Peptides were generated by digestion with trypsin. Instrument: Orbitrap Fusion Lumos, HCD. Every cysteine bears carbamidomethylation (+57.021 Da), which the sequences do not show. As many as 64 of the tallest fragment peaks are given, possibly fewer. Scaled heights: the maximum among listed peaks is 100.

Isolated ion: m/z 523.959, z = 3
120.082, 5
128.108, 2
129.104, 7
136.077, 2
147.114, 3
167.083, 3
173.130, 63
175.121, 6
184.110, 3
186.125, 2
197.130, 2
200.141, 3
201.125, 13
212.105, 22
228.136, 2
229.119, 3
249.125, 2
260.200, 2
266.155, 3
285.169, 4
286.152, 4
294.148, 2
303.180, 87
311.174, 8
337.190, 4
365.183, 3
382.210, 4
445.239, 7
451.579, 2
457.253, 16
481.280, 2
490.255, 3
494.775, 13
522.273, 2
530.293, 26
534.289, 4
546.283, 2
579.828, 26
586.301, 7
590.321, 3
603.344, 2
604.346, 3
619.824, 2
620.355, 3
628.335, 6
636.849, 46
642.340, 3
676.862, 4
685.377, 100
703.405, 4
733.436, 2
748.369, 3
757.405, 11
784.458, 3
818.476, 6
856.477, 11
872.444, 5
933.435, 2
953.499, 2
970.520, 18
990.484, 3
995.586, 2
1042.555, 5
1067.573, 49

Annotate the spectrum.
ion	m/z
y1+	175.121
y2+	303.180
y5+	586.301
y7++	445.239
y8++	494.775
y9++	530.293
y10++	579.828
y11++	636.849
y12++	685.377
y12+++	457.253
b2+	201.125
y2-H2O+	285.169
y2-NH3+	286.152
y7-NH3+	872.444
y9-NH3+	1042.555
y11-NH3++	628.335
y12-NH3++	676.862
a2+	173.130
int. PN-CO	184.110
int. PN	212.105
int. PNV	311.174
int. PNVA	382.210
int. PNVAV	481.280
imm(F)	120.082

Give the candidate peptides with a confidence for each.
#1 SIPNVAVFRPADQR (0.99)